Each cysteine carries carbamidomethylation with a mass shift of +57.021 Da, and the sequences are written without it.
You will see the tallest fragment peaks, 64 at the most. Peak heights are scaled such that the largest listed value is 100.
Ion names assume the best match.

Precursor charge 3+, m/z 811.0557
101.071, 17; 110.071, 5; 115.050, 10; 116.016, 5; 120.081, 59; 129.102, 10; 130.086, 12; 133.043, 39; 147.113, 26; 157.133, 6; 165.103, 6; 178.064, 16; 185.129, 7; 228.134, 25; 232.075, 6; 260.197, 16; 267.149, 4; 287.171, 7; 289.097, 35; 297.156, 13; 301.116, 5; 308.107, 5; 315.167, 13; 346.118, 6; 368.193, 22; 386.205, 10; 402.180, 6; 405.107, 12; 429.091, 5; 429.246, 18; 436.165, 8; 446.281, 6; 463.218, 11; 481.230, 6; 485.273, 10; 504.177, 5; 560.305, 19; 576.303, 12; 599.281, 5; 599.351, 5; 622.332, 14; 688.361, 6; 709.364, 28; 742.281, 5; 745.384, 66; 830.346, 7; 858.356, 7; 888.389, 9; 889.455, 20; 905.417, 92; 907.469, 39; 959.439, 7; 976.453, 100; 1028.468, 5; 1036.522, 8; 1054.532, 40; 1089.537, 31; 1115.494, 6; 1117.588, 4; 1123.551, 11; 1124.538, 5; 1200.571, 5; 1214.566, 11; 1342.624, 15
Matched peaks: {"147.113": "y1 +K", "260.197": "y2 +L", "560.305": "y5 +DGQ", "688.361": "y6 +Q", "745.384": "y7 +G", "905.417": "y8 +C", "976.453": "y9 +A", "1089.537": "y10 +L", "115.050": "b1 +(+43.01)-A", "228.134": "b2 +L", "315.167": "b3 +S", "386.205": "b4 +A", "485.273": "b5 +V", "622.332": "b6 +H", "709.364": "b7 +S", "907.469": "b9 +PT", "1054.532": "b10 +F", "1214.566": "b11 +C", "1342.624": "b12 +Q", "129.102": "y1-H2O", "130.086": "y1-NH3", "888.389": "y8-NH3", "1200.571": "y11-NH3", "297.156": "b3-H2O", "368.193": "b4-H2O", "889.455": "b9-H2O", "1036.522": "b10-H2O", "287.171": "a3", "157.133": "internal-LA-CO", "185.129": "internal-LA", "232.075": "internal-AC", "289.097": "internal-CQ", "301.116": "internal-GQD", "308.107": "internal-FC", "346.118": "internal-CGQ", "402.180": "internal-CQL", "436.165": "internal-FCQ", "101.071": "imm. Q", "110.071": "imm. H", "120.081": "imm. F", "133.043": "imm. C(cam)"}
ID: (+43.01)-ALSAVHSPTFCQLACGQDGQLK (99%)
Mods: carbamylation on the N-terminus
Calculated monoisotopic mass: 2430.1420 Da
Explained intensity: 84%
Protein's organism: Homo sapiens
Neutral mass: 2430.145 Da

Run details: The sample under study is from Homo sapiens. The sample: clinical group: histologically normal; time: adult; material: CD4+ T cells; extract: basic reversed-phase peptide fractionation; method: basic reversed-phase fractionation, LTQ Orbitrap Velos; fraction: 19. Proteins were cut into peptides with trypsin. Acquired with HCD fragmentation.